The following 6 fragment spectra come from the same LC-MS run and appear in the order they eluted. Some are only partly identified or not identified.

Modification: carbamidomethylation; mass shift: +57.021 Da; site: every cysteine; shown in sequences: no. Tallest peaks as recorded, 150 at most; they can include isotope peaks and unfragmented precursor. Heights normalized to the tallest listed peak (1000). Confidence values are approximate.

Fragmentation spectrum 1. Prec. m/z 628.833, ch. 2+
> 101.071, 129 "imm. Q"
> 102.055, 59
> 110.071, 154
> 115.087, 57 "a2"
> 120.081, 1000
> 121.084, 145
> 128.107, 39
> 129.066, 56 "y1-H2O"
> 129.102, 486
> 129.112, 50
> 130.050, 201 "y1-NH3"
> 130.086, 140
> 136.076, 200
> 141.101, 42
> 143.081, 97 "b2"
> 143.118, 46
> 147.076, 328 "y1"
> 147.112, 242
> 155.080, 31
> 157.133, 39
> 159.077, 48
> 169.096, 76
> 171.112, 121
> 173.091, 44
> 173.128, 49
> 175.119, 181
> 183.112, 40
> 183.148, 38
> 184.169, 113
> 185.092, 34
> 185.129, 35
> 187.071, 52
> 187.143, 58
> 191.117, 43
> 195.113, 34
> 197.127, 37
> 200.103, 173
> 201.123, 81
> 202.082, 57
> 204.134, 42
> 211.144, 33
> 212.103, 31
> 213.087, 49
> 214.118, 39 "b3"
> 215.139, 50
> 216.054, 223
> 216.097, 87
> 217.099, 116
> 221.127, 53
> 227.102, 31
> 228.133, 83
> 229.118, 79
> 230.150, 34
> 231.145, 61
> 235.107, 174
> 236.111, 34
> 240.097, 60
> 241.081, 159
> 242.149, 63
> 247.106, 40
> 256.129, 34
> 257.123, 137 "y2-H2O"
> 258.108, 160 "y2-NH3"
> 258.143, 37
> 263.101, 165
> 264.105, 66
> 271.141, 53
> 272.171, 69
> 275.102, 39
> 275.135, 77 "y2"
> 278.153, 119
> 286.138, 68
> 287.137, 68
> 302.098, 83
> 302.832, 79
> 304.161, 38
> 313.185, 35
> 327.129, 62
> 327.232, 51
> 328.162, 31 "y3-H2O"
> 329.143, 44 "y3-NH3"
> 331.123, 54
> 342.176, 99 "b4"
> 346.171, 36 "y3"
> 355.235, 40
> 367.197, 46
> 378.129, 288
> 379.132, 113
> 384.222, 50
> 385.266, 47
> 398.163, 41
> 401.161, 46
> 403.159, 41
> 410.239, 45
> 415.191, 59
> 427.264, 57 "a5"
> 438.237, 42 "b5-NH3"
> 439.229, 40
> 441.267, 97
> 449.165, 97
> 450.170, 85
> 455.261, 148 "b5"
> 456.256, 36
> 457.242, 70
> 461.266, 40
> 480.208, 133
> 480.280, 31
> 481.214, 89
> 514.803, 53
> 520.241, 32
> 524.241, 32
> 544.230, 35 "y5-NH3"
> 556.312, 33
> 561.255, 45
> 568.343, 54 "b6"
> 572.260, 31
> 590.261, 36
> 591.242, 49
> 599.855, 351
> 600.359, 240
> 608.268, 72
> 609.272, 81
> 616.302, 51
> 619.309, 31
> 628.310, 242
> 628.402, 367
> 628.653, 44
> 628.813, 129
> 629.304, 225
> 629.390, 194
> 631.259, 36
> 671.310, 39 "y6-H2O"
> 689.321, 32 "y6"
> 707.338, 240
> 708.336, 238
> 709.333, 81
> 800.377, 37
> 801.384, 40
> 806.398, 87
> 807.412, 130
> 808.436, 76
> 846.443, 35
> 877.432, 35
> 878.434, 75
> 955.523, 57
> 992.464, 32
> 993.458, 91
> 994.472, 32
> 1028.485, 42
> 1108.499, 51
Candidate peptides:
#1 AAAQLLQSQAQQ - 90%
Formula: C52H89N17O19; Termini: one end was not made by the enzyme

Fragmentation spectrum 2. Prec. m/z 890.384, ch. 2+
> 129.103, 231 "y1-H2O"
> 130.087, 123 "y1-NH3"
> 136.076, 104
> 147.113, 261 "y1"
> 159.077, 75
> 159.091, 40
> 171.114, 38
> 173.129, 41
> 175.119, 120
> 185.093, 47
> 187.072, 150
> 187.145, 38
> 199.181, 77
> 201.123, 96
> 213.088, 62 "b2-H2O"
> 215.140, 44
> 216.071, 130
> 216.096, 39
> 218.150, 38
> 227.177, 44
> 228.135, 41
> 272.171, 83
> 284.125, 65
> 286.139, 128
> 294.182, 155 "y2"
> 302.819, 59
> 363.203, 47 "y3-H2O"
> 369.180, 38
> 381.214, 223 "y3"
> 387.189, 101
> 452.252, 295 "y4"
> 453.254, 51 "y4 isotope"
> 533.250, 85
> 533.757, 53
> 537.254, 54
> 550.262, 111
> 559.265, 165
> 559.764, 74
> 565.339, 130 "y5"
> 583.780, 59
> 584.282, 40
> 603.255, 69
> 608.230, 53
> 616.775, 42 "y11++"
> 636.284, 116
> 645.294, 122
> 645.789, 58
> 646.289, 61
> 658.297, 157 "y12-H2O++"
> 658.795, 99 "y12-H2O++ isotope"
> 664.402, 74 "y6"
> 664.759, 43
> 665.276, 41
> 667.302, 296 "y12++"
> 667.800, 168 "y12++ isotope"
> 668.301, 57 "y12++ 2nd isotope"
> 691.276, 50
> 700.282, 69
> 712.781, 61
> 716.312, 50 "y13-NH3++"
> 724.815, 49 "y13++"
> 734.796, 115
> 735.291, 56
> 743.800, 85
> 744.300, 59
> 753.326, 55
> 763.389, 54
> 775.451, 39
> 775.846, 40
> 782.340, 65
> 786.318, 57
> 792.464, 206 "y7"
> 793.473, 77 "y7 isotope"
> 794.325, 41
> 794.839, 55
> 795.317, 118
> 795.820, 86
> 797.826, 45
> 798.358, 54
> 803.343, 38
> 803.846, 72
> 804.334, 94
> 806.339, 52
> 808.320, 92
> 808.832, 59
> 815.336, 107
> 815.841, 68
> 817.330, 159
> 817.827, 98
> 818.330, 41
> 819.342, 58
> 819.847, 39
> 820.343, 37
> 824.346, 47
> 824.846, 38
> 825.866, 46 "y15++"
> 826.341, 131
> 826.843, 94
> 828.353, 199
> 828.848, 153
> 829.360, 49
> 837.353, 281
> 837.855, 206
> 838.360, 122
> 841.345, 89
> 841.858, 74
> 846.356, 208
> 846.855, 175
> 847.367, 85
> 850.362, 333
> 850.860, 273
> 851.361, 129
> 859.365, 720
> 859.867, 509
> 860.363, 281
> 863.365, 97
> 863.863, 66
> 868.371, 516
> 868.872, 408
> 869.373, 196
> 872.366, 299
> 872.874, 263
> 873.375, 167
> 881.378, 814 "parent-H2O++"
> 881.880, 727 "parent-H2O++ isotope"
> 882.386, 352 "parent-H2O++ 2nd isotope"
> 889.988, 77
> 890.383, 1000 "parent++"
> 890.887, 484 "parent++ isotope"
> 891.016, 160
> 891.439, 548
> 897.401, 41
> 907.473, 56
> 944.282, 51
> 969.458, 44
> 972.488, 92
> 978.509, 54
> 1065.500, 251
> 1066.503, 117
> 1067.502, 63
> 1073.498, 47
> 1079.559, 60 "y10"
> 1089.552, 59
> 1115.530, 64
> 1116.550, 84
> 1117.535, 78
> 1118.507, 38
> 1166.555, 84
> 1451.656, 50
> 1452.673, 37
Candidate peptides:
#1 ETTDTDTADQVIASFK with a calcium ion in place of two protons (+37.947 Da); the site is not settled - 90%

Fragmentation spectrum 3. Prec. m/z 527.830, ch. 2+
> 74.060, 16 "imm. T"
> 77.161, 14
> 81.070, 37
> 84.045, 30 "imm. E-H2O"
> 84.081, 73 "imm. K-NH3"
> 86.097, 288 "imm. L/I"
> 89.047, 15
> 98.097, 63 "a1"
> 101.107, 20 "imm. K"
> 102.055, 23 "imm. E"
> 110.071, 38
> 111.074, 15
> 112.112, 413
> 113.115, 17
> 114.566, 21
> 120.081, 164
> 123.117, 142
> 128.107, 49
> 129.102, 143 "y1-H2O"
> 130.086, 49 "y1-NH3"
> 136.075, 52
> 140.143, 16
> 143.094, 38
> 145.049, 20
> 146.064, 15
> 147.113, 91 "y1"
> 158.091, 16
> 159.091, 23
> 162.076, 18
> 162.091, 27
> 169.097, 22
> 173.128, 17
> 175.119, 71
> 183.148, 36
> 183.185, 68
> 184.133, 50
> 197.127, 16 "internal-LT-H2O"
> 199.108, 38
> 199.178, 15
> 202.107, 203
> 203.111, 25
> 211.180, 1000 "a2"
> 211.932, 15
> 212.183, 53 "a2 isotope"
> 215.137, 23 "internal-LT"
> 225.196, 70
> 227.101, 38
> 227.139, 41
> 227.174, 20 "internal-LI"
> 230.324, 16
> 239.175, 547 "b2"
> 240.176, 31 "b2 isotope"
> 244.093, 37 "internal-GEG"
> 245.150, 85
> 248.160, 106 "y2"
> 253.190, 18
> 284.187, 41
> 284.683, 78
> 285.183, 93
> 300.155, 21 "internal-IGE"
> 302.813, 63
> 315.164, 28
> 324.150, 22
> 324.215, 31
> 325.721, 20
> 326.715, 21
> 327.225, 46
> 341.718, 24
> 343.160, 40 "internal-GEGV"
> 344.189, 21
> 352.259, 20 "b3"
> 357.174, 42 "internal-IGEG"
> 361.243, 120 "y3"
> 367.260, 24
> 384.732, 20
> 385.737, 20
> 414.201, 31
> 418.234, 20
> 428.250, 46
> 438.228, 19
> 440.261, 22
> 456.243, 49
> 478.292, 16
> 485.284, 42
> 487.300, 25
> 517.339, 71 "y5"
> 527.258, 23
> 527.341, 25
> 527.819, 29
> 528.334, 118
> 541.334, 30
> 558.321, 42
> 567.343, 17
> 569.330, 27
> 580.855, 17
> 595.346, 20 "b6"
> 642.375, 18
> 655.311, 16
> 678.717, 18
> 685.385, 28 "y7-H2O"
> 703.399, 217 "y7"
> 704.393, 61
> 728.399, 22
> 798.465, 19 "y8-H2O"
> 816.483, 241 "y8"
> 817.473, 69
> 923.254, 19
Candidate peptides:
#1 [+26.0157]-VLIGEGVLTK - 40%
#2 [+26.0157]-VLLGEGVLTK - 40%
#3 another sequence or form - 20%
The sequence fits with Ile and with Leu.

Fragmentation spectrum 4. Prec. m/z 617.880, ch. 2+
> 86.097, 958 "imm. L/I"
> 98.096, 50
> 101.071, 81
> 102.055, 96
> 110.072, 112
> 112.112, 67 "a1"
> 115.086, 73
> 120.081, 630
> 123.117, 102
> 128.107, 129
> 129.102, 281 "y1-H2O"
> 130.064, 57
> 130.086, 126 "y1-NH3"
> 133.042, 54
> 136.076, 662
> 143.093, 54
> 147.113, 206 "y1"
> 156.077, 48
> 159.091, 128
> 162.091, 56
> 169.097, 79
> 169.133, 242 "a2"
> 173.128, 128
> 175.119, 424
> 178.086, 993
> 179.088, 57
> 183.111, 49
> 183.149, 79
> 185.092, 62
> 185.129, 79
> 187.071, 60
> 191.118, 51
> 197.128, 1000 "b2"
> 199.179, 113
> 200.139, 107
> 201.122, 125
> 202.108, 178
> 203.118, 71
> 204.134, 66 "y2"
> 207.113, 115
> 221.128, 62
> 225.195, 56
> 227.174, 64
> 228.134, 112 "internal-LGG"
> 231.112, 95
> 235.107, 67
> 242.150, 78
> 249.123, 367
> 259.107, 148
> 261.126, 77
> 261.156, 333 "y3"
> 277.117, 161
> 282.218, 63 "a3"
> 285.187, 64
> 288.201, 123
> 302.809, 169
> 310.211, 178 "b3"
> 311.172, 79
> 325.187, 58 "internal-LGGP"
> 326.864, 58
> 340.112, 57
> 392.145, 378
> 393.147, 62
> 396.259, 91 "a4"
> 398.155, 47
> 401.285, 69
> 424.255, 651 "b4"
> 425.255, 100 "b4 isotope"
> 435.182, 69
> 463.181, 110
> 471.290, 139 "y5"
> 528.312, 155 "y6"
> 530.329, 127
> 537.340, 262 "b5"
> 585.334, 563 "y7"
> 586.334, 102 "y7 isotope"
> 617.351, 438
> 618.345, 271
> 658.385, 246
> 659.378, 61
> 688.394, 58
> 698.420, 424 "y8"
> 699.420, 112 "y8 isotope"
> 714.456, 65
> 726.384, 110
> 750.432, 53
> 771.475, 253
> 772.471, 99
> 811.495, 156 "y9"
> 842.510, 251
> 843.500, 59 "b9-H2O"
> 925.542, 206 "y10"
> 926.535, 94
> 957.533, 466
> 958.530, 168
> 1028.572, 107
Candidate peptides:
#1 [+26.0157]-LGINLLGGPLGGK - 90%

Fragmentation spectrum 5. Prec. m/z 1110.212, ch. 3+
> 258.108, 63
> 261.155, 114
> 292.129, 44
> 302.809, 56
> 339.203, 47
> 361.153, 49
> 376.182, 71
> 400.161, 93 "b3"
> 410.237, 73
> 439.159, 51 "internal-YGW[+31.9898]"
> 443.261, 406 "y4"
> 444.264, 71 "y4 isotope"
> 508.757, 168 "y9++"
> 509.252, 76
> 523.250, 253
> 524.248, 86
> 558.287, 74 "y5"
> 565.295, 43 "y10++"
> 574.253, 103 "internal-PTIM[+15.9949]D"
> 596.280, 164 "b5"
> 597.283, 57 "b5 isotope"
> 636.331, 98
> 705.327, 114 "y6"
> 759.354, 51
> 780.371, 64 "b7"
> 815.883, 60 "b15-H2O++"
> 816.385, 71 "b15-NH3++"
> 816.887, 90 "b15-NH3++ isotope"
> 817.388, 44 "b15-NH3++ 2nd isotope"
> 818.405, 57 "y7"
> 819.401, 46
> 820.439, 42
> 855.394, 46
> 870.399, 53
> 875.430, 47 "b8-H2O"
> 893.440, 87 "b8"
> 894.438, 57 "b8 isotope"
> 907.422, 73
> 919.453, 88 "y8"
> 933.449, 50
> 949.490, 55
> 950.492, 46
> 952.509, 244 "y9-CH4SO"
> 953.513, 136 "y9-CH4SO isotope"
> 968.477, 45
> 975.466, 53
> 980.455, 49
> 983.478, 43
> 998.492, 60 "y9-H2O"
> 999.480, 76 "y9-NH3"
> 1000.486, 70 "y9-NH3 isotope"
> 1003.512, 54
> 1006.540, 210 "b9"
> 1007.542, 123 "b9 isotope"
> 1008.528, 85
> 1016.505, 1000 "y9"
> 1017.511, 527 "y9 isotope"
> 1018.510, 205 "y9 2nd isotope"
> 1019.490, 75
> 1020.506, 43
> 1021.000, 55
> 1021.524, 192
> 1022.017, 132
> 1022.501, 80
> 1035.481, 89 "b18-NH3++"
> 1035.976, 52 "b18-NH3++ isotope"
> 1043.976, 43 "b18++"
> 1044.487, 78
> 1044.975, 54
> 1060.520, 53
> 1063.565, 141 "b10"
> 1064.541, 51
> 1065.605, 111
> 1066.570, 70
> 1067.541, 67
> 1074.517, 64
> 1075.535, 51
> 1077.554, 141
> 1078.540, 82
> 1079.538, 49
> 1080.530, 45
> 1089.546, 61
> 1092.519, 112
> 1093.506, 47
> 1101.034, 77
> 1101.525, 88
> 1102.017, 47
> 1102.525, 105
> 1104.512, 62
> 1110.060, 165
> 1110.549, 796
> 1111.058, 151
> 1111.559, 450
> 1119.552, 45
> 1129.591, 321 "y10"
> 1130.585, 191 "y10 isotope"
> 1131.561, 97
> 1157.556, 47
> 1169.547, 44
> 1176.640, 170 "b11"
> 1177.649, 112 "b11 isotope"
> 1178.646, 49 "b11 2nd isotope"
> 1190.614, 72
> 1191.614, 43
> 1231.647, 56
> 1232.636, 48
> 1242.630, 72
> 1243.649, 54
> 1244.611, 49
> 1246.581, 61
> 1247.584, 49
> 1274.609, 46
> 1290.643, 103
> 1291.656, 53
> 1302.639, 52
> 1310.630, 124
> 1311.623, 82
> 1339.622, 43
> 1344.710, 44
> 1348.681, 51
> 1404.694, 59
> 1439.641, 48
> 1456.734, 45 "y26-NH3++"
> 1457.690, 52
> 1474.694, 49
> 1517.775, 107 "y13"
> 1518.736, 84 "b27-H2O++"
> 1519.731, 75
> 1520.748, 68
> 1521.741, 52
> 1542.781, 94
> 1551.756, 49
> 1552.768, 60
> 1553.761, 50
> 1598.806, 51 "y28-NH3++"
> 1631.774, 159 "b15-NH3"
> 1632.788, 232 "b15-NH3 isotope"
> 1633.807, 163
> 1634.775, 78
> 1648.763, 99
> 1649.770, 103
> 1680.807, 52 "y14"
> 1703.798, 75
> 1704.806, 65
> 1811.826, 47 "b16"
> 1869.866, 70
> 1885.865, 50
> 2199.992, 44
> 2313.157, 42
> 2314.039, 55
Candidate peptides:
#1 DFHPVPSIIGINNDEYGW[+31.9898]ILPTIM[+15.9949]DPAQK - 85%
#2 another sequence or form - 15%
Formula: C151H226N36O47S

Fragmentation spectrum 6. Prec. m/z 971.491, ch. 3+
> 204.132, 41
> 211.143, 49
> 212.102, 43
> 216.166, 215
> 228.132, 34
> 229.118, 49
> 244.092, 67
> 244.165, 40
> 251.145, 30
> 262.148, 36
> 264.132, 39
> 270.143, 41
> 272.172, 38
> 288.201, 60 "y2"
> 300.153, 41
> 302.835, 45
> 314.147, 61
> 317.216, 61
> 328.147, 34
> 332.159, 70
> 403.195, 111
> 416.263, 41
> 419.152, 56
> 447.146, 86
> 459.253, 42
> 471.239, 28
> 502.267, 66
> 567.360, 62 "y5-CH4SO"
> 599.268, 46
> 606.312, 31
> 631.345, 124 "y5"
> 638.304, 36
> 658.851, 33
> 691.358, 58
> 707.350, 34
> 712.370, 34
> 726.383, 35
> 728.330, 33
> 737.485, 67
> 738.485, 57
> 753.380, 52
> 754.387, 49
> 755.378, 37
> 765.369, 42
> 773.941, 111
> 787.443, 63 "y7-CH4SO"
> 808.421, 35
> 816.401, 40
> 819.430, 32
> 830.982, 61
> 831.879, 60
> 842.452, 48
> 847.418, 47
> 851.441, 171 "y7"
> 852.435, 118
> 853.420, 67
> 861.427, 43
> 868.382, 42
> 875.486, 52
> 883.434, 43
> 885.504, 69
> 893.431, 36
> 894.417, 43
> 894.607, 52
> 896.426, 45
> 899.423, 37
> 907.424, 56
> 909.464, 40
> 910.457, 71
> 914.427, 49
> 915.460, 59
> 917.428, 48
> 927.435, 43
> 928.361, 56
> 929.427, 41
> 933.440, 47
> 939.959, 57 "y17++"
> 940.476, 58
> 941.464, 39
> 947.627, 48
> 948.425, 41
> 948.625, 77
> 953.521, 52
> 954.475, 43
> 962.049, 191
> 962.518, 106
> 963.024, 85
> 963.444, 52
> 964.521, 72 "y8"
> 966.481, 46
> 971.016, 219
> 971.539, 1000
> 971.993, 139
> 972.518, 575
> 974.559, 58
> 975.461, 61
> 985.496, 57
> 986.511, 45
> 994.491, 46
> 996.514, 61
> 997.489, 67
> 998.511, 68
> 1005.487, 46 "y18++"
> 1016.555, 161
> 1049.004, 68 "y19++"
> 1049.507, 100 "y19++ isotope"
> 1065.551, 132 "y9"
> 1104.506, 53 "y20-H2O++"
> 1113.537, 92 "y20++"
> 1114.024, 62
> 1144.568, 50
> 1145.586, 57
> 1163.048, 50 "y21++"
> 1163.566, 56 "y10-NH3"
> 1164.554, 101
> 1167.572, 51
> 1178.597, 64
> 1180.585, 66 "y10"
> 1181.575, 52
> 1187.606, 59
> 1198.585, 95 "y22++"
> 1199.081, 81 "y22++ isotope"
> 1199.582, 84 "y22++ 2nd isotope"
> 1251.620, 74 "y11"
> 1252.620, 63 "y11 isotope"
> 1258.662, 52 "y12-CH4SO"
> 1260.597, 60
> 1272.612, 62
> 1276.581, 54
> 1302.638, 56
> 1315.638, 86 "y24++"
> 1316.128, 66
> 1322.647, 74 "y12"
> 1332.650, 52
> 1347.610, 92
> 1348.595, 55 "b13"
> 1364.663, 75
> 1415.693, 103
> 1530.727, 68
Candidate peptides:
#1 IAPSFAVESMEDALKAADTIGYPVM[+15.9949]IR at M+1 - 85%
#2 another sequence or form - 15%
Formula: C129H207N31O41S2

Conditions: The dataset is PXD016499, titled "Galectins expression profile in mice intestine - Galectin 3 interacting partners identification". Sample source (organism): Mus musculus. The digestion used trypsin. Fragment ions were generated by HCD.